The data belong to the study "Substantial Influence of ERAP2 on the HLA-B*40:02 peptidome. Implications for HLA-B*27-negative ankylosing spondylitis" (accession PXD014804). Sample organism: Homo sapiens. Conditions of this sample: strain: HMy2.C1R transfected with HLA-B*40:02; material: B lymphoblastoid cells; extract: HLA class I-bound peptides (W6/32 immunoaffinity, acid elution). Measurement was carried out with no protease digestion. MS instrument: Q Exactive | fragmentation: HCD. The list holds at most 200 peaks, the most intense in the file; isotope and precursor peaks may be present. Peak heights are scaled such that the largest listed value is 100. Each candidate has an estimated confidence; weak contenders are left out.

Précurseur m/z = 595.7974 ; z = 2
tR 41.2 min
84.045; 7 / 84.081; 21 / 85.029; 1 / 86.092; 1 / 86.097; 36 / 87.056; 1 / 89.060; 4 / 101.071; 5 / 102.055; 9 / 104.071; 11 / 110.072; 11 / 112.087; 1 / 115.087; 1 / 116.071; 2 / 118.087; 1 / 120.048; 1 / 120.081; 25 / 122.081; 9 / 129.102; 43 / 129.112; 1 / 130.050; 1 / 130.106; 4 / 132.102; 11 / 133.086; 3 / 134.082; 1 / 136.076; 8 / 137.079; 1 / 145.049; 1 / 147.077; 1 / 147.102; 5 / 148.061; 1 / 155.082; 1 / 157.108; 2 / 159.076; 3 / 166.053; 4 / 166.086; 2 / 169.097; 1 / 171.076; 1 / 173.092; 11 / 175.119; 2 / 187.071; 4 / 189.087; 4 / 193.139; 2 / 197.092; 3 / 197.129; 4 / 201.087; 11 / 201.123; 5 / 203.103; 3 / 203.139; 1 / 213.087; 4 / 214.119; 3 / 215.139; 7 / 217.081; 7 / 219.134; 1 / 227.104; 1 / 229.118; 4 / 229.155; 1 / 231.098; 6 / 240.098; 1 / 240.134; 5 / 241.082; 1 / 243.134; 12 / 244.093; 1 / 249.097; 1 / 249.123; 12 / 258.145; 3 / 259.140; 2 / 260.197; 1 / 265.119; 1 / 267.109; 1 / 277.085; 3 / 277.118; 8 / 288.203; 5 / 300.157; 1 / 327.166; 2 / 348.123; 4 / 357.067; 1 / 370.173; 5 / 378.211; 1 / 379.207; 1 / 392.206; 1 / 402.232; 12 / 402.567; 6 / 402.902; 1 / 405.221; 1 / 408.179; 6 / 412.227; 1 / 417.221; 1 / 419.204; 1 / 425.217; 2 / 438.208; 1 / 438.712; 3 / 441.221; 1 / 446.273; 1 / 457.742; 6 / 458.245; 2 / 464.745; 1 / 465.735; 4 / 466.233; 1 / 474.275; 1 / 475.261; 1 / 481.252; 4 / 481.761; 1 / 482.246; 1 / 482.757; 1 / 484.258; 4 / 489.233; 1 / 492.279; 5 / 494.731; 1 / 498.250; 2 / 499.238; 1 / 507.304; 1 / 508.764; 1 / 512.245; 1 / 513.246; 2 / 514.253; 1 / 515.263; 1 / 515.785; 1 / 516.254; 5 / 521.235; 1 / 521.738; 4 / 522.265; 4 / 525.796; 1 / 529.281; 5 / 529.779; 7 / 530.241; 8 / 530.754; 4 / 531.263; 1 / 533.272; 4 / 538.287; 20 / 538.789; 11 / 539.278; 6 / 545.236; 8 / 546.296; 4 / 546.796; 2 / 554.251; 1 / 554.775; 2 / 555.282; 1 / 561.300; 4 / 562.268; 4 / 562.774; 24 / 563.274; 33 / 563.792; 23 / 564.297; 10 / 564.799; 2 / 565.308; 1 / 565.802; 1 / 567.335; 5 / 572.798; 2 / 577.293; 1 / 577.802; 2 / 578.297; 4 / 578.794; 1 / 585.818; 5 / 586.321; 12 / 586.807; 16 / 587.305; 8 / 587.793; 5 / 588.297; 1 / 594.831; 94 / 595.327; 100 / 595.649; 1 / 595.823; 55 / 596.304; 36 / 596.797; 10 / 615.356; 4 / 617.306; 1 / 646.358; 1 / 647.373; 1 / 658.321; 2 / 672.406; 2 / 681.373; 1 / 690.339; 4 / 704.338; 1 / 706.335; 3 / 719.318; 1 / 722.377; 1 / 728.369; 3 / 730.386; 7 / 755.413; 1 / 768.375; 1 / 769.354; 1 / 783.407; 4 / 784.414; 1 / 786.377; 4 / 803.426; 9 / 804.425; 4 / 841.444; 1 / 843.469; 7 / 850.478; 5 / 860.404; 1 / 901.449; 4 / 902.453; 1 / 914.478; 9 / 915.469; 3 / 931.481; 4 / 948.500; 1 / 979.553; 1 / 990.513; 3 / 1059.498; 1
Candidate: FEKQLHM[Oxidation]EL - 99%
Molecular formula: C53H83N13O16S | Monoisotopic mass: 1189.5801 Da | Intensity explained: 21% | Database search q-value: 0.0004 | From protein: DNA-directed RNA polymerase, mitochondrial (POLRMT, O00411) | Protein positions: 400-408 | Taxon: Homo sapiens | Neutral mass: 1189.580 Da | Residues whose order the peaks leave open: none
Annotation:
84.05,E-H2O immonium
84.08,K-NH3 immonium
86.10,L/I immonium
101.07,Q immonium
102.06,E immonium
110.07,H immonium
120.08,F immonium
132.10,y1
243.13,y2-H2O
249.12,a2
277.12,b2
379.21,internal QLH
392.21,b6²⁺
405.22,b3
408.18,y3
457.74,y7²⁺
458.25,y7²⁺ iso1
465.74,b7²⁺
466.23,b7²⁺ iso1
507.30,internal KQLH
515.26,b4-H2O
516.25,b4-NH3
521.74,b8-NH3²⁺
522.27,y8²⁺
530.24,b8²⁺
533.27,b4
545.24,y4
646.36,b5
658.32,y5
768.38,y6-H2O
769.35,y6-NH3
783.41,b6
784.41,b6 iso1
786.38,y6
850.48,y7-CH4SO
914.48,y7
1059.50,b8